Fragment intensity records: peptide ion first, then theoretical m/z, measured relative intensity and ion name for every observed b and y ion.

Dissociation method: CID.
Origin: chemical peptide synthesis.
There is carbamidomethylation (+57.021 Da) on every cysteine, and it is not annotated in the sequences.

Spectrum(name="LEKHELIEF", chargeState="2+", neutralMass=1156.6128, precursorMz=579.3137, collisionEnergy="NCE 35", peaks=[(166.086, 32, "y1"), (243.134, 166, "b2"), (254.648, 1, "b4++"), (295.129, 88, "y2"), (319.169, 2, "b5++"), (371.229, 11, "b3"), (375.711, 50, "b6++"), (394.203, 1, "y6++"), (408.213, 77, "y3"), (432.253, 147, "b7++"), (458.250, 245, "y7++"), (496.774, 999, "b8++"), (508.288, 37, "b4"), (521.297, 22, "y4"), (522.772, 51, "y8++"), (637.330, 102, "b5"), (650.340, 13, "y5"), (750.414, 335, "b6"), (787.398, 67, "y6"), (863.499, 646, "b7"), (915.493, 154, "y7"), (992.541, 144, "b8"), (1044.536, 12, "y8")])

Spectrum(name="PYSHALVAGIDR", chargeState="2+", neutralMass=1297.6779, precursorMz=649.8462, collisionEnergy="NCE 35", peaks=[(261.123, 79, "b2"), (290.146, 34, "y2"), (335.171, 1, "b6++"), (348.155, 93, "b3"), (372.224, 2, "y7++"), (403.230, 34, "y3"), (420.224, 3, "b8++"), (460.251, 389, "y4"), (476.272, 290, "y9++"), (485.214, 153, "b4"), (505.277, 3, "b10++"), (519.788, 630, "y10++"), (531.289, 672, "y5"), (556.251, 409, "b5"), (562.790, 8, "b11++"), (601.320, 297, "y11++"), (630.357, 669, "y6"), (669.336, 284, "b6"), (743.441, 999, "y7"), (768.404, 369, "b7"), (814.478, 930, "y8"), (839.441, 284, "b8"), (896.462, 45, "b9"), (951.537, 308, "y9"), (1009.547, 63, "b10"), (1038.569, 511, "y10"), (1124.573, 172, "b11"), (1201.632, 34, "y11")])

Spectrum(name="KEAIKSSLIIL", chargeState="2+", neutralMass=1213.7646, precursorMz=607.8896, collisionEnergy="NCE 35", peaks=[(245.186, 181, "y2"), (258.145, 83, "b2"), (329.182, 32, "b3"), (329.200, 32, "b6++"), (358.270, 13, "y3"), (387.260, 1, "y7++"), (429.258, 32, "b8++"), (442.266, 308, "b4"), (479.321, 6, "y9++"), (485.800, 317, "b9++"), (542.342, 999, "b10++"), (558.386, 5, "y5"), (570.361, 108, "b5"), (645.418, 7, "y6"), (657.393, 26, "b6"), (744.425, 15, "b7"), (773.513, 70, "y7"), (857.509, 114, "b8"), (886.597, 20, "y8"), (957.634, 76, "y9"), (970.593, 482, "b9"), (1083.677, 29, "b10"), (1086.677, 132, "y10")])

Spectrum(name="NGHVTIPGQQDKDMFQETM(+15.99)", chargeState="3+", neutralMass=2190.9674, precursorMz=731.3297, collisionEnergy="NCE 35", peaks=[(255.127, 1, "b5++"), (267.101, 106, "y2"), (309.131, 21, "b3"), (360.195, 50, "b7++"), (396.144, 63, "y3"), (408.199, 28, "b4"), (452.735, 21, "b9++"), (509.247, 34, "b5"), (516.765, 19, "b10++"), (523.220, 15, "y8++"), (524.202, 141, "y4"), (574.278, 24, "b11++"), (580.734, 9, "y9++"), (622.331, 292, "b6"), (638.326, 94, "b12++"), (644.763, 46, "y10++"), (671.271, 170, "y5"), (695.839, 105, "b13++"), (719.383, 180, "b7"), (761.359, 332, "b14++"), (785.829, 227, "y13++"), (802.311, 36, "y6"), (834.894, 614, "b15++"), (842.371, 23, "y14++"), (898.923, 822, "b16++"), (904.464, 41, "b9"), (917.338, 39, "y7"), (942.429, 13, "y16++"), (963.444, 976, "b17++"), (1013.968, 999, "b18++"), (1032.522, 24, "b10"), (1039.469, 1, "y18++"), (1045.433, 13, "y8"), (1147.549, 19, "b11"), (1160.460, 29, "y9"), (1275.644, 2, "b12"), (1288.518, 12, "y10"), (1390.671, 4, "b13"), (1473.599, 1, "y12"), (1521.711, 1, "b14"), (1668.780, 1, "b15")])

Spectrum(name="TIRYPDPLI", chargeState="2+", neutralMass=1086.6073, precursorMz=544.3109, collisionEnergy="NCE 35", peaks=[(215.139, 39, "b2"), (245.186, 33, "y2"), (316.182, 5, "b5++"), (342.239, 271, "y3"), (371.240, 46, "b3"), (373.695, 11, "b6++"), (422.222, 214, "b7++"), (437.245, 3, "y7++"), (457.266, 22, "y4"), (478.764, 999, "b8++"), (493.787, 6, "y8++"), (534.303, 47, "b4"), (554.318, 33, "y5"), (631.356, 15, "b5"), (717.382, 34, "y6"), (746.383, 431, "b6"), (843.436, 143, "b7"), (873.483, 181, "y7"), (956.520, 114, "b8"), (986.567, 1, "y8")])

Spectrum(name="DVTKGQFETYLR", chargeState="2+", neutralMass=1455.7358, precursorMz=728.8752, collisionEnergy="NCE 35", peaks=[(215.103, 11, "b2"), (288.203, 25, "y2"), (315.166, 3, "b6++"), (316.150, 41, "b3"), (388.701, 1, "b7++"), (414.716, 2, "y6++"), (444.245, 20, "b4"), (451.266, 53, "y3"), (501.267, 35, "b5"), (503.746, 1, "b9++"), (552.314, 186, "y4"), (585.277, 4, "b10++"), (629.325, 49, "b6"), (641.819, 3, "b11++"), (681.357, 147, "y5"), (776.394, 26, "b7"), (828.425, 336, "y6"), (905.436, 38, "b8"), (956.484, 192, "y7"), (1006.484, 16, "b9"), (1013.505, 999, "y8"), (1141.600, 136, "y9"), (1169.547, 15, "b10"), (1242.648, 72, "y10"), (1282.631, 29, "b11")])

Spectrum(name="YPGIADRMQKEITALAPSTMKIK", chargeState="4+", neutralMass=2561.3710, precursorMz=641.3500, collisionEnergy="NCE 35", peaks=[(207.465, 1, "y5+++"), (236.476, 1, "y6+++"), (260.170, 28, "y4++"), (260.197, 28, "y2"), (261.123, 37, "b2"), (268.826, 12, "y7+++"), (292.505, 8, "y8+++"), (310.694, 14, "y5++"), (318.145, 18, "b3"), (330.200, 12, "y9+++"), (354.210, 17, "y6++"), (387.201, 13, "b7++"), (387.534, 13, "b10+++"), (387.562, 13, "y11+++"), (388.292, 21, "y3"), (402.736, 428, "y7++"), (425.256, 29, "y12+++"), (431.229, 49, "b4"), (438.255, 130, "y8++"), (494.797, 67, "y9++"), (502.266, 45, "b5"), (516.750, 68, "b9++"), (519.332, 84, "y4"), (530.315, 42, "y10++"), (563.299, 181, "b15+++"), (580.798, 136, "b10++"), (580.839, 136, "y11++"), (586.978, 468, "b16+++"), (597.335, 92, "y16+++"), (617.293, 241, "b6"), (619.329, 163, "b17+++"), (620.380, 259, "y5"), (645.319, 36, "b11++"), (648.340, 26, "b18+++"), (649.369, 89, "y17+++"), (682.023, 46, "b19+++"), (687.711, 108, "y18+++"), (701.861, 164, "b12++"), (701.902, 164, "y13++"), (707.412, 210, "y6"), (711.390, 298, "y19+++"), (725.703, 47, "b20+++"), (752.385, 78, "b13++"), (765.950, 84, "y14++"), (768.092, 649, "y21+++"), (768.401, 649, "b21+++"), (773.394, 173, "b7"), (787.903, 189, "b14++"), (800.443, 309, "y22+++"), (804.465, 854, "y7"), (844.445, 254, "b15++"), (875.502, 137, "y8"), (879.964, 999, "b16++"), (895.499, 29, "y16++"), (904.435, 46, "b8"), (928.490, 3, "b17++"), (973.550, 26, "y17++"), (988.586, 27, "y9"), (1022.530, 16, "b19++"), (1032.493, 40, "b9"), (1059.623, 13, "y10"), (1066.582, 10, "y19++"), (1088.050, 23, "b20++"), (1151.635, 2, "y21++"), (1160.588, 7, "b10"), (1160.671, 7, "y11"), (1289.631, 5, "b11"), (1402.715, 2, "b12"), (1402.797, 2, "y13")])

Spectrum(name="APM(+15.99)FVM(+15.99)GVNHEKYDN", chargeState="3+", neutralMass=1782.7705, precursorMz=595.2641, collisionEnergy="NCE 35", peaks=[(169.097, 4, "b2"), (248.088, 13, "y2"), (270.127, 2, "y4++"), (316.133, 28, "b3"), (403.177, 58, "y6++"), (411.151, 33, "y3"), (460.199, 74, "y7++"), (463.201, 80, "b4"), (509.733, 33, "y8++"), (538.244, 84, "y9++"), (539.246, 915, "y4"), (558.752, 91, "b10++"), (562.269, 137, "b5"), (611.761, 231, "y10++"), (623.273, 41, "b11++"), (661.296, 256, "y11++"), (668.289, 124, "y5"), (687.321, 31, "b12++"), (709.305, 48, "b6"), (734.830, 503, "y12++"), (766.326, 53, "b7"), (768.852, 138, "b13++"), (805.348, 59, "y6"), (808.348, 999, "y13++"), (826.366, 150, "b14++"), (856.874, 66, "y14++"), (865.395, 31, "b8"), (919.390, 73, "y7"), (979.438, 16, "b9"), (1018.459, 2, "y8"), (1075.480, 18, "y9"), (1116.496, 2, "b10"), (1222.516, 10, "y10"), (1245.539, 3, "b11"), (1321.584, 2, "y11")])